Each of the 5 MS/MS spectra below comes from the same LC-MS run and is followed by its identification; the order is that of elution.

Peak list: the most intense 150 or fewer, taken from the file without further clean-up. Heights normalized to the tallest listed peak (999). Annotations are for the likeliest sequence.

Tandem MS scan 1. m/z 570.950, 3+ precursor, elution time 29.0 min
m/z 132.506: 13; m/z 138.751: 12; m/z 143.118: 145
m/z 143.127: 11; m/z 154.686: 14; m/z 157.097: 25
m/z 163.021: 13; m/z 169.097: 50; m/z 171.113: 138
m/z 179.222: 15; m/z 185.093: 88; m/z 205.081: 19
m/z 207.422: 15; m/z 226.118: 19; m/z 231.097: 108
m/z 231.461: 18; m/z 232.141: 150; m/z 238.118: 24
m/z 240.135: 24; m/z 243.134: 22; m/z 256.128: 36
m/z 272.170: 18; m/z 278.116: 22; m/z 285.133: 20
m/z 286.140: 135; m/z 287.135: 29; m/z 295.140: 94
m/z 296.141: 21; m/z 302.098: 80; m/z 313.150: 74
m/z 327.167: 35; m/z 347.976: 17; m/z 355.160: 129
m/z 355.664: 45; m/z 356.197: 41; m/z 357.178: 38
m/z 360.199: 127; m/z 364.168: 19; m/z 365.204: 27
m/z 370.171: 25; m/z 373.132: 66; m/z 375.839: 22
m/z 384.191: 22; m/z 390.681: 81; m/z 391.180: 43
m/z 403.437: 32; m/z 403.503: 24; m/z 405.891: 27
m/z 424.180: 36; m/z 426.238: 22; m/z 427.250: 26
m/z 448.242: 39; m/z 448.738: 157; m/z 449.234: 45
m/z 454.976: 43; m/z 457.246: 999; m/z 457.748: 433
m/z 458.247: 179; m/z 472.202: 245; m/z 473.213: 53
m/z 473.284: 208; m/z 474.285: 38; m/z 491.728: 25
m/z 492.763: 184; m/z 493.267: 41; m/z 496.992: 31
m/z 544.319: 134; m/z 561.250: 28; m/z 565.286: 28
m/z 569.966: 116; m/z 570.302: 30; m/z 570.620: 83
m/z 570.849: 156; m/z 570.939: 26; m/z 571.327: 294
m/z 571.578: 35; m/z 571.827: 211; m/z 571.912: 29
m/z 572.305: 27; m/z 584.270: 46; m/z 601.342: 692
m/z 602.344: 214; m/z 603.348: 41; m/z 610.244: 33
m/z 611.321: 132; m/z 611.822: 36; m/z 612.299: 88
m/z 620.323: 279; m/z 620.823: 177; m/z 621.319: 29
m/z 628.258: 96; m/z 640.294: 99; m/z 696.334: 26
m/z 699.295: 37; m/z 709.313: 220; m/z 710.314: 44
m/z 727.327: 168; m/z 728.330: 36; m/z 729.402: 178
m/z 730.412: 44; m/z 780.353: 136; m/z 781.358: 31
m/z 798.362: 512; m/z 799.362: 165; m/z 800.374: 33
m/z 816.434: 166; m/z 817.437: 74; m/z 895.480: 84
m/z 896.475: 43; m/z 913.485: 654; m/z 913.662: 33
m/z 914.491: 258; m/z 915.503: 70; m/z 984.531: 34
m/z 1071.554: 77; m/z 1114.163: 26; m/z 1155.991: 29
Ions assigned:
y(2)+: 232.141
y(3)+: 360.199
y(4)+: 473.284
y(5)+: 544.319
y(6)+: 601.342
y(7)+: 729.402
y(7)++: 365.204
y(8)+: 816.434
y(9)+: 913.485
y(9)++: 457.246
y(10)+: 984.531
y(10)++: 492.763
y(11)+: 1071.554
y(13)++: 620.323
b(2)+: 171.113
b(3)+: 286.140
b(4)+: 357.178
b(5)+: 472.202
b(7)+: 640.294
b(8)+: 727.327
b(9)+: 798.362
y(9)-H2O+: 895.480
y(9)-H2O++: 448.242
y(9)-NH3++: 448.738
y(13)-H2O++: 611.321
b(8)-H2O+: 709.313
b(9)-H2O+: 780.353
a(2)+: 143.118
a(7)+: 612.299
int PS-CO: 157.097
int PA: 169.097
int PS: 185.093
int PAS-H2O: 238.118
int PAS: 256.128
int PSQ-H2O: 295.140
int DAD: 302.098
int PSQ: 313.150
int PASA: 327.167
int ADPA: 355.160
int PSQG: 370.171
int ADAD: 373.132
int APSQ: 384.191
int PSQ-H2O isotope: 296.141
y(9)++ isotope: 457.748
y(9)++ 2nd isotope: 458.247
y(4)+ isotope: 474.285
y(10)++ isotope: 493.267
y(6)+ isotope: 602.344
y(6)+ 2nd isotope: 603.348
y(13)-H2O++ isotope: 611.822
y(13)++ isotope: 620.823
b(8)-H2O+ isotope: 710.314
b(8)+ isotope: 728.330
y(7)+ isotope: 730.412
b(9)-H2O+ isotope: 781.358
b(9)+ isotope: 799.362
y(8)+ isotope: 817.437
y(9)+ isotope: 914.491
Interpretation: VADADPASAPSQGALQGR (99%)

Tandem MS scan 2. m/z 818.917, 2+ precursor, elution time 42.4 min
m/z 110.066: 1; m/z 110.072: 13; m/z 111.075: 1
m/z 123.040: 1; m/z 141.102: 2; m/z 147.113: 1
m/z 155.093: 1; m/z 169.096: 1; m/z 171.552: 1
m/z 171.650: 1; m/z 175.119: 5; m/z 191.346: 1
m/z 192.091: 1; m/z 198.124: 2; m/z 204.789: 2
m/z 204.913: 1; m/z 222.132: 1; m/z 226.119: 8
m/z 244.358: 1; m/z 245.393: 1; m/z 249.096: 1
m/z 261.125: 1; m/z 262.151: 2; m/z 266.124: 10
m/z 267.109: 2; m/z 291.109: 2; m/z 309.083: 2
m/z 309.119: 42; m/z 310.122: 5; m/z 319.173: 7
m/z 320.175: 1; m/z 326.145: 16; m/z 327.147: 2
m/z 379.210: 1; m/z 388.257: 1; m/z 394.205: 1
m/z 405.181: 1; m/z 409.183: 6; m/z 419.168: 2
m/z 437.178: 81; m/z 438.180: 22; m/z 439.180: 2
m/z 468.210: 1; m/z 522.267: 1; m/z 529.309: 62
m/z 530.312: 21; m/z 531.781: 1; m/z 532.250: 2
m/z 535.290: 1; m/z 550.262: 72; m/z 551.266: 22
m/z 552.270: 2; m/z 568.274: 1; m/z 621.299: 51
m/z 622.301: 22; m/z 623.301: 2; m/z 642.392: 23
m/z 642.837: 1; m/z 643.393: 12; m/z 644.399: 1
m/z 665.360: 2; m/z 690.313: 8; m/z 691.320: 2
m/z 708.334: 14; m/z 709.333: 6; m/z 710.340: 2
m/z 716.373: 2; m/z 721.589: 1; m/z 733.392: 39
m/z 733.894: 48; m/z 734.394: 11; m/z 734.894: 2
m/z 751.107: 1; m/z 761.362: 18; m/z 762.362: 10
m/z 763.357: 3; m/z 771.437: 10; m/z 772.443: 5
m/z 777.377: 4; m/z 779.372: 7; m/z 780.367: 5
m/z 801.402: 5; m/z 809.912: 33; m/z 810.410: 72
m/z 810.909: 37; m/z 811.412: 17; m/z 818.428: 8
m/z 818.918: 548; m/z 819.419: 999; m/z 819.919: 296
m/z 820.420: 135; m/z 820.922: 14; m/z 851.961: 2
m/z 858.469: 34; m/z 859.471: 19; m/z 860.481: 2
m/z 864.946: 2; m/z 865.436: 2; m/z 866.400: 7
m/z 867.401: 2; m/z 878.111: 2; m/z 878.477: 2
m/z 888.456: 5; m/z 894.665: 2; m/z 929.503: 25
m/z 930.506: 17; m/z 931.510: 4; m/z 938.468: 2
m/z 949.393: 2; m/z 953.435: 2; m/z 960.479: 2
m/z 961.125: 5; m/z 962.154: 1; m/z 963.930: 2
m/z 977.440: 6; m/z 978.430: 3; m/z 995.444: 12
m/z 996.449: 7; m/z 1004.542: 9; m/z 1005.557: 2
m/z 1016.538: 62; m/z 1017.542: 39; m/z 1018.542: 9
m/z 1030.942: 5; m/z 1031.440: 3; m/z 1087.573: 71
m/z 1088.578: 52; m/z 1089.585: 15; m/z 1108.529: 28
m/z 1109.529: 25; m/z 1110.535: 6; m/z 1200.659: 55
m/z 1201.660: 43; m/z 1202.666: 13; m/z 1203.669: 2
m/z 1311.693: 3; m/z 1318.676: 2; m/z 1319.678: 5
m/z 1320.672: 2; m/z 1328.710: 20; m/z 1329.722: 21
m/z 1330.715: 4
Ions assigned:
y(1)+: 175.119
y(2)+: 262.151
y(3)+: 319.173
y(5)+: 529.309
y(6)+: 642.392
y(7)+: 771.437
y(8)+: 858.469
y(9)+: 929.503
y(10)+: 1016.538
y(11)+: 1087.573
y(12)+: 1200.659
y(13)+: 1328.710
y(14)++: 733.392
b(2)+: 309.119
b(3)+: 437.178
b(4)+: 550.262
b(5)+: 621.299
b(6)+: 708.334
b(7)+: 779.372
b(8)+: 866.400
b(9)+: 995.444
b(10)+: 1108.529
y(11)-H2O++: 535.290
y(13)-NH3+: 1311.693
b(2)-H2O+: 291.109
b(3)-H2O+: 419.168
b(4)-H2O+: 532.250
b(7)-H2O+: 761.362
b(9)-H2O+: 977.440
a(3)+: 409.183
a(4)+: 522.267
parent-H2O++: 809.912
parent-NH3++: 810.410
parent++: 818.918
int HQ: 266.124
int HQL: 379.210
immonium H: 110.072
immonium H isotope: 111.075
b(2)+ isotope: 310.122
y(3)+ isotope: 320.175
b(3)+ isotope: 438.180
b(3)+ 2nd isotope: 439.180
y(5)+ isotope: 530.312
b(4)+ isotope: 551.266
b(4)+ 2nd isotope: 552.270
b(5)+ isotope: 622.301
b(5)+ 2nd isotope: 623.301
y(6)+ isotope: 643.393
y(6)+ 2nd isotope: 644.399
b(6)+ isotope: 709.333
b(6)+ 2nd isotope: 710.340
y(14)++ isotope: 733.894
y(14)++ 2nd isotope: 734.394
y(14)++ 3rd isotope: 734.894
b(7)-H2O+ isotope: 762.362
y(7)+ isotope: 772.443
parent-NH3++ isotope: 810.909
parent-NH3++ 2nd isotope: 811.412
parent++ isotope: 819.419
parent++ 2nd isotope: 819.919
parent++ 3rd isotope: 820.420
y(8)+ isotope: 859.471
y(8)+ 2nd isotope: 860.481
b(8)+ isotope: 867.401
y(9)+ isotope: 930.506
y(9)+ 2nd isotope: 931.510
b(9)+ isotope: 996.449
y(10)+ isotope: 1017.542
y(10)+ 2nd isotope: 1018.542
y(11)+ isotope: 1088.578
y(11)+ 2nd isotope: 1089.585
b(10)+ isotope: 1109.529
b(10)+ 2nd isotope: 1110.535
y(12)+ isotope: 1201.660
y(12)+ 2nd isotope: 1202.666
y(12)+ 3rd isotope: 1203.669
y(13)+ isotope: 1329.722
y(13)+ 2nd isotope: 1330.715
Interpretation: [Acetyl]-EHQLASASELPLGSR (99%)

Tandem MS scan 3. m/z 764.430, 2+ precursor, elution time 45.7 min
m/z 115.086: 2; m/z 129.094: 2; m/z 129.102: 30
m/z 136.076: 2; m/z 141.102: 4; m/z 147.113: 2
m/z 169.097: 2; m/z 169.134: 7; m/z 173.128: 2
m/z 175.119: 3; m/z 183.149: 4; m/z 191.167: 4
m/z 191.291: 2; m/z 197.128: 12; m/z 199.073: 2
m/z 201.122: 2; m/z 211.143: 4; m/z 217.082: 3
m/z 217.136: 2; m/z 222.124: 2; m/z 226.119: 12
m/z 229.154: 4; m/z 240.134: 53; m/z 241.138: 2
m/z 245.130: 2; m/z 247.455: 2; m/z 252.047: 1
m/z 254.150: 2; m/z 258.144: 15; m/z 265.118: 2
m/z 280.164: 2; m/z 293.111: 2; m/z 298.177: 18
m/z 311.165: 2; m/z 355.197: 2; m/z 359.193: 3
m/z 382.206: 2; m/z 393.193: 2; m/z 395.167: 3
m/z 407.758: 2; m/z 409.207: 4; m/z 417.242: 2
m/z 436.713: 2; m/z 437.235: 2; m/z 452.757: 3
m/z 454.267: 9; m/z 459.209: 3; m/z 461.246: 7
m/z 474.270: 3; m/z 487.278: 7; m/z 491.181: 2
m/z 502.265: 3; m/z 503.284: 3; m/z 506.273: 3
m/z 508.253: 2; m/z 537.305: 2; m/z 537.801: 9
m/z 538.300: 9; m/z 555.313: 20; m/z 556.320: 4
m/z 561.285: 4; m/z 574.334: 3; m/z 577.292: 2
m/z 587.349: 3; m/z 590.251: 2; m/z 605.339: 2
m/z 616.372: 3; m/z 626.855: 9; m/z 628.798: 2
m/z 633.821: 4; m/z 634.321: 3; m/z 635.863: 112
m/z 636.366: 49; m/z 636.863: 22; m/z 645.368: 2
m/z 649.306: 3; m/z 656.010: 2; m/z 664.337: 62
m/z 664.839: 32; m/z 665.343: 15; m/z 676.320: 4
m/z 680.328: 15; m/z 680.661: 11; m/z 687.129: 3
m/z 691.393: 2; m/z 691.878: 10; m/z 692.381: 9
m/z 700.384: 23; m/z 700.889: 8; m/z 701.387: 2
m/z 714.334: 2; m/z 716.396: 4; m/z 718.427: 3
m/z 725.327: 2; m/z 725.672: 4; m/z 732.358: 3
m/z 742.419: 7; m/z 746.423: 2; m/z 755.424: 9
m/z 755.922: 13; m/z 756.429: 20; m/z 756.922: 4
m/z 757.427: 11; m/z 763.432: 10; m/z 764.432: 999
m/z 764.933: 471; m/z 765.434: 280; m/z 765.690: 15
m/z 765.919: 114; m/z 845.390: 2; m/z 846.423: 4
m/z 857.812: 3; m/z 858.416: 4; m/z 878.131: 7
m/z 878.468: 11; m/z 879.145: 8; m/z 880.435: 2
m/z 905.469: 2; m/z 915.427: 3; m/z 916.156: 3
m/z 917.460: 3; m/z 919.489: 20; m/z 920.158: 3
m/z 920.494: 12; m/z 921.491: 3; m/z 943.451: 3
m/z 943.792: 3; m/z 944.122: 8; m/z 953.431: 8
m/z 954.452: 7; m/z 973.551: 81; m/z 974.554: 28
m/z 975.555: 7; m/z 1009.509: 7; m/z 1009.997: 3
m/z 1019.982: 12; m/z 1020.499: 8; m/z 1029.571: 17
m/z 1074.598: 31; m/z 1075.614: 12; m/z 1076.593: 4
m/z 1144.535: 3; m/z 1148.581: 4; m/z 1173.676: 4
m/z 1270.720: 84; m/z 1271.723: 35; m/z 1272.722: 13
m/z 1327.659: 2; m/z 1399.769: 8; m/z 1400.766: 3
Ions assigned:
y(1)+: 175.119
y(3)+: 393.193
y(4)+: 506.273
y(5)+: 605.339
y(6)+: 718.427
y(9)+: 973.551
y(9)++: 487.278
y(10)+: 1074.598
y(10)++: 537.801
y(11)+: 1173.676
y(12)+: 1270.720
y(12)++: 635.863
y(13)+: 1399.769
y(13)++: 700.384
b(2)+: 258.144
b(3)+: 355.197
b(4)+: 454.267
b(5)+: 555.313
y(12)-H2O++: 626.855
b(2)-H2O+: 240.134
b(4)-NH3+: 437.235
b(5)-H2O+: 537.305
b(10)-NH3++: 503.284
parent-H2O++: 755.424
parent-NH3++: 755.922
parent++: 764.432
int PV-CO: 169.134
int VT-CO: 173.128
int PV: 197.128
int VT: 201.122
int LM-CO: 217.136
int LM: 245.130
int PVT-H2O: 280.164
int PVT: 298.177
b(2)-H2O+ isotope: 241.138
y(10)++ isotope: 538.300
b(5)+ isotope: 556.320
y(12)++ isotope: 636.366
y(12)++ 2nd isotope: 636.863
y(13)++ isotope: 700.889
y(13)++ 2nd isotope: 701.387
parent-NH3++ isotope: 756.429
parent++ isotope: 764.933
parent++ 2nd isotope: 765.434
y(9)+ isotope: 974.554
y(9)+ 2nd isotope: 975.555
y(12)+ isotope: 1271.723
y(12)+ 2nd isotope: 1272.722
y(13)+ isotope: 1400.766
Interpretation: KEPVTPSALVLMSR (99%)

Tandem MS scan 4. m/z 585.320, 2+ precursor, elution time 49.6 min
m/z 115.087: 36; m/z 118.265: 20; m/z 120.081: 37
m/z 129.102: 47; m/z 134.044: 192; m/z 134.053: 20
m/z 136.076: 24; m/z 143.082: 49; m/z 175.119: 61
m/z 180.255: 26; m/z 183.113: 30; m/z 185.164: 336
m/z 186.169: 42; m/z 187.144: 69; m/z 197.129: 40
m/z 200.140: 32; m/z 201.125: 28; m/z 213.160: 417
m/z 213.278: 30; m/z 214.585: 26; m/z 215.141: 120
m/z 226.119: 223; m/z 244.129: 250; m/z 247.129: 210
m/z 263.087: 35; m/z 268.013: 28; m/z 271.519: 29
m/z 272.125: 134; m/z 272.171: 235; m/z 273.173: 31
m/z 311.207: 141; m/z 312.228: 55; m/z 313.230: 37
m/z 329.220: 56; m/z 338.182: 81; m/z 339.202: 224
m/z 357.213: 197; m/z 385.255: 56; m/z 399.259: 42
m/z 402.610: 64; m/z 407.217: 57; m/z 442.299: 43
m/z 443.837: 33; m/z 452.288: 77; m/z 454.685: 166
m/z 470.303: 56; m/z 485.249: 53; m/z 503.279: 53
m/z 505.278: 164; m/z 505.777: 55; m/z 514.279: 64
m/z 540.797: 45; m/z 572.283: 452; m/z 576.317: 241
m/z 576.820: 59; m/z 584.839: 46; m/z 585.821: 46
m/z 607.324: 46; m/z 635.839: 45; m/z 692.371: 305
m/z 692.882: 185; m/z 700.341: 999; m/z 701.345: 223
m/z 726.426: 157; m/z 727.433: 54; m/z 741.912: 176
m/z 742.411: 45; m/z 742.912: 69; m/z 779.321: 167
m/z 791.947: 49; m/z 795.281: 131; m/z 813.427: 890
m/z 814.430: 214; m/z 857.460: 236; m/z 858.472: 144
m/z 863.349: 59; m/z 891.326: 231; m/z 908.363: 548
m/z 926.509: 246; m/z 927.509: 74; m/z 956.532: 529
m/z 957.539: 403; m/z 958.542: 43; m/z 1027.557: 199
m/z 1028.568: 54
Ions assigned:
y(1)+: 175.119
y(2)+: 338.182
y(3)+: 485.249
y(4)+: 572.283
y(5)+: 700.341
y(6)+: 813.427
y(6)++: 407.217
y(7)+: 926.509
y(8)+: 1027.557
y(8)++: 514.279
b(2)+: 143.082
b(3)+: 244.129
b(4)+: 357.213
y(8)-H2O++: 505.278
y(9)-H2O++: 540.797
b(3)-H2O+: 226.119
b(4)-H2O+: 339.202
b(5)-H2O+: 452.288
a(2)+: 115.087
a(4)+: 329.220
parent-H2O++: 576.317
int TL-CO: 187.144
int TL-H2O: 197.129
int TL: 215.141
int ATLI: 399.259
immonium F: 120.081
immonium Y: 136.076
y(8)-H2O++ isotope: 505.777
parent-H2O++ isotope: 576.820
y(5)+ isotope: 701.345
y(6)+ isotope: 814.430
y(7)+ isotope: 927.509
y(8)+ isotope: 1028.568
Interpretation: AATLIQSFYR (99%)

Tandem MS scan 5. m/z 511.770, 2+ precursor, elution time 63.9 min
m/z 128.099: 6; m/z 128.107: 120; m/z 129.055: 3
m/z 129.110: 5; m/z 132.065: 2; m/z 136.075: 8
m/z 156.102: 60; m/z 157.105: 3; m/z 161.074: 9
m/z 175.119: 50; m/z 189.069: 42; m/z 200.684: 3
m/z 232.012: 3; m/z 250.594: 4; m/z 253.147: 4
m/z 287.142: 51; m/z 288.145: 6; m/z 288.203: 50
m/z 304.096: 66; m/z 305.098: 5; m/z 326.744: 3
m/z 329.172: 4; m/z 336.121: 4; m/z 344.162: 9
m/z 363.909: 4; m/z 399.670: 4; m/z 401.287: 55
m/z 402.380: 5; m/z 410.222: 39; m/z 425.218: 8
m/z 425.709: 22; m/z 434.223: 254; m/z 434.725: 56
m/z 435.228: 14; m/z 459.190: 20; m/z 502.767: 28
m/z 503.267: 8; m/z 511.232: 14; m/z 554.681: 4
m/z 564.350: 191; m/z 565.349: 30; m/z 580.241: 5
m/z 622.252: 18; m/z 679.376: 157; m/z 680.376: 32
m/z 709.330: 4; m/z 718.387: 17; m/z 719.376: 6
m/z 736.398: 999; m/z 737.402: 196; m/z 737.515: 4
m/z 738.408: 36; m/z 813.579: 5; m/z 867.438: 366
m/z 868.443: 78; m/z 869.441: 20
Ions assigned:
y(1)+: 175.119
y(2)+: 288.203
y(3)+: 401.287
y(4)+: 564.350
y(5)+: 679.376
y(6)+: 736.398
y(7)+: 867.438
y(7)++: 434.223
b(1)+: 156.102
b(2)+: 287.142
b(3)+: 344.162
b(4)+: 459.190
b(5)+: 622.252
y(6)-H2O+: 718.387
y(6)-NH3+: 719.376
y(7)-H2O++: 425.218
y(7)-NH3++: 425.709
a(1)+: 128.107
parent-H2O++: 502.767
int MG-CO: 161.074
int MG: 189.069
int MGD: 304.096
int GDY: 336.121
immonium Y: 136.075
a(1)+ isotope: 129.110
b(1)+ isotope: 157.105
b(2)+ isotope: 288.145
int MGD isotope: 305.098
y(7)++ isotope: 434.725
y(7)++ 2nd isotope: 435.228
parent-H2O++ isotope: 503.267
y(4)+ isotope: 565.349
y(5)+ isotope: 680.376
y(6)+ isotope: 737.402
y(6)+ 2nd isotope: 738.408
y(7)+ isotope: 868.443
y(7)+ 2nd isotope: 869.441
Interpretation: [Acetyl]-LMGDYLLR (99%)

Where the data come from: The sample material stems from Homo sapiens. Digested with trypsin. Spectra were acquired by HCD fragmentation.